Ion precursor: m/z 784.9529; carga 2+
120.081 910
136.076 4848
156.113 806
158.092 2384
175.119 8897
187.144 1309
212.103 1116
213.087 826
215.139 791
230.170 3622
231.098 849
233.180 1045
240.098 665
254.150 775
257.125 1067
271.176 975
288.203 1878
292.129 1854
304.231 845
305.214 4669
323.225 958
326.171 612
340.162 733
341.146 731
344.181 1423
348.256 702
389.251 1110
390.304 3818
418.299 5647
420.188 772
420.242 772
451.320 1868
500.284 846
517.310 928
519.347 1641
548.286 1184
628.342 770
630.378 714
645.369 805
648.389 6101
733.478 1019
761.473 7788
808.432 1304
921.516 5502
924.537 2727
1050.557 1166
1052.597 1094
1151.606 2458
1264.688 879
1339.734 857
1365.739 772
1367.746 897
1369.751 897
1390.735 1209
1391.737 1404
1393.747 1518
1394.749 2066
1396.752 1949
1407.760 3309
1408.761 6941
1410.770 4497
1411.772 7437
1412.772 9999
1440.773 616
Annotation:
136.076 Imm-Y
158.092 y1-NH3
175.119 y1
187.144 int(TI-CO)
213.087 int(TE-H2O)
215.139 int(TI)
231.098 int(TE)
257.125 int(QQ)
271.176 y2-NH3
288.203 y2
292.129 int(YQ)
305.214 tag ion
326.171 int(TEL-H2O)
344.181 int(TEL)
389.251 y3
390.304 a1
418.299 b1
420.188 int(YQQ)
500.284 y4-NH3
517.310 y4
519.347 b2
628.342 y5-NH3
630.378 b3-H2O
645.369 y5
648.389 b3
733.478 a4
761.473 b4
808.432 y6
921.516 y7
924.537 b5
1050.557 y8
1052.597 b6
1151.606 y9
Rank 1: [+304.2071]-LTELYQQTIR
Confidence: very strong
Modified residues: a TMTpro tag on the N-terminus
Chemical formula: C64[13C]7H118N16[15N]2O21
Explained intensity: 56%
Bond coverage: 9 of 9
Observed mass: 1567.891 Da

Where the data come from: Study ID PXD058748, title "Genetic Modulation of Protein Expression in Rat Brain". The specimen is from Rattus norvegicus. Sample details: material: whole brain. Proteins were proteolysed with trypsin. Which instrument and fragmentation? Orbitrap Fusion and HCD.